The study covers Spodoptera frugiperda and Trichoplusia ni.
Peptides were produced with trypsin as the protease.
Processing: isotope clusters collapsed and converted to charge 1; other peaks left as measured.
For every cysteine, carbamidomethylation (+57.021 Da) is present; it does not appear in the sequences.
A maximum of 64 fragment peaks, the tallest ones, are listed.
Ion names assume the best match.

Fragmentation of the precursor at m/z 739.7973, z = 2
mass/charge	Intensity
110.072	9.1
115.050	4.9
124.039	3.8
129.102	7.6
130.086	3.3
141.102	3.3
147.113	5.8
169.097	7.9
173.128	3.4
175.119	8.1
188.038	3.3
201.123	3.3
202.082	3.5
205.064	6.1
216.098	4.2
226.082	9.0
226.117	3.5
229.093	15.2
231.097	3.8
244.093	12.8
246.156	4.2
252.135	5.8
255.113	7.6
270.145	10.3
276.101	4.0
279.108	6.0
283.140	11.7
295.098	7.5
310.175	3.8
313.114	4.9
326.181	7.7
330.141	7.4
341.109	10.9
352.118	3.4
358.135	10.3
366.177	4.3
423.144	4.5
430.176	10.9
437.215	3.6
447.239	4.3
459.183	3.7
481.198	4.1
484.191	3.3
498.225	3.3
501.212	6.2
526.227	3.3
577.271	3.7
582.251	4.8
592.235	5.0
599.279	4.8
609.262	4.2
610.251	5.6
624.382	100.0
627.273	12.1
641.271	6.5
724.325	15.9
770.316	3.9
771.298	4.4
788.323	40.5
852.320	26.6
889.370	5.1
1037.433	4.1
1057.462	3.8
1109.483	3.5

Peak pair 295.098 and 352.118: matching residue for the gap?
The observed gap, 57.020, agrees with the residue mass of glycine (G), 57.021.

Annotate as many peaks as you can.
295.098 = y2 +M[Oxidation]E; 352.118 = y3 +G; 852.320 = y8; 115.050 = b2 +GG; 229.093 = b3 +N; 358.135 = b4 +E; 526.227 = b6 +PA; 627.273 = b7 +T; 724.325 = b8 +P; 231.097 = y2-CH4SO; 788.323 = y8-CH4SO; 889.370 = y9-CH4SO; 1057.462 = y11-CH4SO; 341.109 = b4-NH3; 609.262 = b7-H2O; 610.251 = b7-NH3; 1109.483 = b12-H2O; 330.141 = a4; 599.279 = a7; 252.135 = PAT-H2O internal; 270.145 = PAT internal; 276.101 = M[Oxidation]AG internal; 283.140 = PGQ internal; 430.176 = PGQM[Oxidation] internal; 501.212 = PGQM[Oxidation]A internal

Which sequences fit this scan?
GGNEPATPGQM[Oxidation]AGM[Oxidation]E
Match confidence: almost certain

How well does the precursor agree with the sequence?
The expected m/z is 739.7979, making the error -0.9 ppm.